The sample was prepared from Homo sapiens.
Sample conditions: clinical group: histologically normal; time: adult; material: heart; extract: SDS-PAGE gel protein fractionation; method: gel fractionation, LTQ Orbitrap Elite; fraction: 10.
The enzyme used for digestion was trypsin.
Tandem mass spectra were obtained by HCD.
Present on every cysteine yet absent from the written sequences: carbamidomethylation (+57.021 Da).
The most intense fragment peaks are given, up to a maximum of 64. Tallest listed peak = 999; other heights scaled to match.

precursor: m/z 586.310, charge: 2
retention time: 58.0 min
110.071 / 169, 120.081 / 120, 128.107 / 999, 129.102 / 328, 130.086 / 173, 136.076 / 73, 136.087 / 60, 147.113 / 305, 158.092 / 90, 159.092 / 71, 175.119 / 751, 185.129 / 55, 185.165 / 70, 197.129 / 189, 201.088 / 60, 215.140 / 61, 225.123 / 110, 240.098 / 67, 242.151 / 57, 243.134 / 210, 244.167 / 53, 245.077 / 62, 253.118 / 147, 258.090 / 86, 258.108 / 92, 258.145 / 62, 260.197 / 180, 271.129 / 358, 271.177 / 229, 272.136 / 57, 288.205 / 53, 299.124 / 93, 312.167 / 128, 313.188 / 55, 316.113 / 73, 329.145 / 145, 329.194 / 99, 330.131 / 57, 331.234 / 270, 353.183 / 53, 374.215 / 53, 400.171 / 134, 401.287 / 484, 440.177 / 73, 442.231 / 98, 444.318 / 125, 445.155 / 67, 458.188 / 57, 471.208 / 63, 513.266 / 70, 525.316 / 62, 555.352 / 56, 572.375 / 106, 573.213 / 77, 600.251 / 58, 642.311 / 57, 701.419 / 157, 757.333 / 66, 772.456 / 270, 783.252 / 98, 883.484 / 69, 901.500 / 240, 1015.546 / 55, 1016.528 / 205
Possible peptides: {"(ac)-LDEAEQIALK": "45%", "(ac)-LDEAEQLALK": "45%"}
These differ only by I and L, which have the same mass.
Measured neutral mass: 1170.605 Da
Peak annotations, taking the likeliest candidate: [(128.107, "a1"), (271.129, "b2"), (129.102, "y1-H2O"), (147.113, "y1"), (331.234, "y3"), (772.456, "y7"), (901.500, "y8"), (243.134, "a2"), (1016.528, "y9"), (260.197, "y2"), (130.086, "y1-NH3"), (701.419, "y6"), (253.118, "b2-H2O"), (329.145, "int AEQ"), (400.171, "b3"), (444.318, "y4"), (572.375, "y5"), (442.231, "int AEQI"), (258.108, "int EQ"), (316.113, "int DEA"), (883.484, "y8-H2O"), (445.155, "int DEAE"), (240.098, "int EQ-H2O"), (471.208, "b4"), (245.077, "int DE"), (201.088, "int EA"), (600.251, "b5"), (330.131, "int EAE"), (242.151, "int QI"), (458.188, "int EAEQ"), (555.352, "y5-NH3"), (313.188, "int QIA"), (185.129, "int IA")]